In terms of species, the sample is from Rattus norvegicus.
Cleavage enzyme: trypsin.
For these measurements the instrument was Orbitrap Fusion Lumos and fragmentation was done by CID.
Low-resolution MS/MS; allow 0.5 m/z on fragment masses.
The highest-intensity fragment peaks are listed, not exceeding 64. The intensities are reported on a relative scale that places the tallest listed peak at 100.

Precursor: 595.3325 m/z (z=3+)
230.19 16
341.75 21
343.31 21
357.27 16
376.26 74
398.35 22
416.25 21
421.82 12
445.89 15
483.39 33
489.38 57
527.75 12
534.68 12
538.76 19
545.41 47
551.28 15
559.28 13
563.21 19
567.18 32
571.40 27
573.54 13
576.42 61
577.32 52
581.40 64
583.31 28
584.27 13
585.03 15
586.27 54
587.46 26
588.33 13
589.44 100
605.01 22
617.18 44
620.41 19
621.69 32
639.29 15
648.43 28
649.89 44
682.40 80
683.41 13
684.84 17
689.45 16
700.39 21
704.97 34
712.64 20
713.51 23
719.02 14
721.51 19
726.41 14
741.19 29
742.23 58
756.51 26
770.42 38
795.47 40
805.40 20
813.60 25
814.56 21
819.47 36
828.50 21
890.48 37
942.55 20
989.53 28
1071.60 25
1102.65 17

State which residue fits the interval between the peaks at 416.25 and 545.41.
The match is glutamate (E): gap 129.16, residue mass 129.04.

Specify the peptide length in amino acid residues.
Peptide length = 13 residues.

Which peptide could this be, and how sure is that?
[TMT6plex]-LPYTDAVLHEIQR (secure)

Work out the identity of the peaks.
mz,ion
416.25,y3
545.41,y4
682.40,y5
341.75,y5^2
795.47,y6
483.39,y8^2
721.51,y12^2
343.31,b1
819.47,b5
890.48,b6
445.89,b6^2
989.53,b7
1102.65,b8
620.41,b9^2
684.84,b10^2
805.40,b12^2
398.35,y6^2 or y3-18
589.44,parent-18^3
683.41,y5 isotope

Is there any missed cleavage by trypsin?
None present.

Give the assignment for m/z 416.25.
The ion y3 gives the peak at m/z 416.25; it corresponds to the last 3 residues (IQR), charge 1+.